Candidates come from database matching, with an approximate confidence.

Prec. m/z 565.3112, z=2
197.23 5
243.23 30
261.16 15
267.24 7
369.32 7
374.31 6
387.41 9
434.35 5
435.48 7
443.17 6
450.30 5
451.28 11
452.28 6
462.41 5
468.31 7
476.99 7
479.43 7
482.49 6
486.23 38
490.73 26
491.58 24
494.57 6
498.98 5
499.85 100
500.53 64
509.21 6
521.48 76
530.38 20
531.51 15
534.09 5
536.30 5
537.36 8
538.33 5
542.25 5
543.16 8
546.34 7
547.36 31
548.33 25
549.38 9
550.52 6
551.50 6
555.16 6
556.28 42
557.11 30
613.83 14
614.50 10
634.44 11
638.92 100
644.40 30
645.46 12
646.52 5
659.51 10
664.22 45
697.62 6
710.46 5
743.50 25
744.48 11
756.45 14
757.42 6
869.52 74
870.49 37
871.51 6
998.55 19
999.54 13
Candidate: GDTLVNRIEL (99%)
Modified residues: none | Molecular formula: C48H84N14O17 | Mass error: -5.3 ppm | Explained intensity: 42% | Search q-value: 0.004 | From protein: Green fluorescent protein (GFP, P42212) | Species: Aequorea victoria | Observed mass: 1128.608 Da | Termini: one end was not made by the enzyme | Order not fixed by the main ion series: G1-D2, T3-L4
Peaks accounted for: y2 (261.16), b4-H2O (369.32), y3 (374.31), b4 (387.41), b5-H2O (468.31), y8^2+ (479.43), b5 (486.23), b9^2+ (499.85), y4 (530.38), p-H2O^2+ (556.28), y5 (644.40), y5 isotope (645.46), y6 (743.50), y6 isotope (744.48), b7 (756.45), b7 isotope (757.42), b8 (869.52), b8 isotope (870.49), b9 (998.55), b9 isotope (999.54)

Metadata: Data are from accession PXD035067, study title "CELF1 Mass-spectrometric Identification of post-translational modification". The sample comes from Homo sapiens. Experimental condition: strain: MCF-10A; material: cells, GFP-CELF1 immunoprecipitate gel band; genotype: overexpression of GFP-tagged wild-type CELF1; extract: chymotrypsin digest. Protein cleavage by chymotrypsin. Acquisition: CID on Orbitrap Fusion Lumos. Expect fragment mass errors of up to 0.5 m/z.